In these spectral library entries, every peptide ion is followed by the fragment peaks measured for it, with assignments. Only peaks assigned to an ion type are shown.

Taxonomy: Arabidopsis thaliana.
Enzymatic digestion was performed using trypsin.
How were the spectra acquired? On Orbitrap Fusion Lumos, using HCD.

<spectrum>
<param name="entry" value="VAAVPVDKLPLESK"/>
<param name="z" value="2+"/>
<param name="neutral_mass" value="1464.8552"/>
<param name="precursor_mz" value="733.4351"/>
<mz>129.10 143.12 169.13 171.11 197.13 217.08 234.14 242.15 312.15 313.22 341.22 440.25 553.33 563.33 573.32 686.41 814.50 929.53 1028.61 1107.63 1125.65</mz>
<intensity>0.07 0.19 0.09 0.37 0.09 0.08 0.10 1.00 0.05 0.20 0.07 0.13 0.14 0.30 0.52 0.09 0.07 0.14 0.06 0.05 0.65</intensity>
<annotation>"y1-H2O" "a2" "internal VP-CO" "b2" "internal VP" "internal ES" "y2" "b3" "internal PVD" "a4" "b4" "internal PVDK" "internal PVDKL" "y10(2+)" "y5" "y6" "y7" "y8" "y9" "y10-H2O" "y10"</annotation>
</spectrum>
Certainty: 0.99

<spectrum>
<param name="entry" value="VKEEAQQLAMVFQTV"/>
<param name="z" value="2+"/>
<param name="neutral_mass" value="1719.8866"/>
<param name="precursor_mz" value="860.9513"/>
<mz>118.09 120.08 201.12 203.08 212.10 219.13 228.17 230.11 247.14 276.13 329.18 330.17 347.19 359.17 377.18 476.25 499.27 685.34 813.41 926.49 980.50 997.53 1111.55 1128.57 1227.64 1374.71</mz>
<intensity>0.28 1.00 0.23 0.14 0.22 0.65 0.12 0.17 0.18 0.84 0.58 0.20 0.18 0.16 0.26 0.25 0.19 0.18 0.26 0.25 0.19 0.60 0.22 0.82 0.56 0.17</intensity>
<annotation>"y1" "imm(F)" "y2-H2O" "internal AM" "internal QT-H2O" "y2" "b2" "internal QT" "internal VF" "internal FQ" "y3-H2O" "y3-NH3" "y3" "internal FQT-H2O" "internal FQT" "y4-H2O" "b9(2+)" "b6" "b7" "b8" "b9-NH3" "b9" "b10-NH3" "b10" "b11" "b12"</annotation>
</spectrum>
Certainty: 0.99

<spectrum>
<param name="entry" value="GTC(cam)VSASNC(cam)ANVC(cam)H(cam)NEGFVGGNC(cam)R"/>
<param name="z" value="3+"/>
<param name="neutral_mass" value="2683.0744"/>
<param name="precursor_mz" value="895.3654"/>
<mz>131.08 133.04 141.07 158.09 159.08 175.12 301.10 319.11 506.22 563.24 652.29 662.30 838.85 866.39 954.39 995.44 1011.40 1054.92 1090.44 1109.48 1125.44 1133.96 1303.56 1463.59 1562.65</mz>
<intensity>0.15 1.00 0.13 0.22 0.16 0.28 0.95 0.32 0.12 0.69 0.13 0.30 0.15 0.59 0.19 0.20 0.13 0.37 0.18 0.69 0.27 0.40 0.47 0.51 0.16</intensity>
<annotation>"a2" "imm(C(cam))" "b2-H2O" "y1-NH3" "b2" "y1" "b3-H2O" "b3" "y4" "y5" "y11(2+)" "y6" "y14(2+)" "y8" "y16(2+)" "y9" "y17(2+)" "y18(2+)" "y19(2+)" "y10" "y20-NH3(2+)" "y20(2+)" "y11" "y12" "y13"</annotation>
</spectrum>
Certainty: 0.90

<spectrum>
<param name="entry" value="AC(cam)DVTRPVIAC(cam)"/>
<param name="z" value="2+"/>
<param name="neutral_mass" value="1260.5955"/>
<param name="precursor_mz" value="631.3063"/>
<mz>133.04 179.05 204.08 232.08 250.09 347.10 703.31 799.42 816.44 871.45 899.45 984.54 1012.53 1030.54</mz>
<intensity>0.19 1.00 0.15 0.22 0.59 0.26 0.17 0.27 0.29 0.25 0.23 0.39 0.41 0.67</intensity>
<annotation>"imm(C(cam))" "y1" "a2" "b2" "y2" "b3" "b6" "y7-NH3" "y7" "a8" "b8" "a9" "b9" "y9"</annotation>
</spectrum>
Certainty: 0.99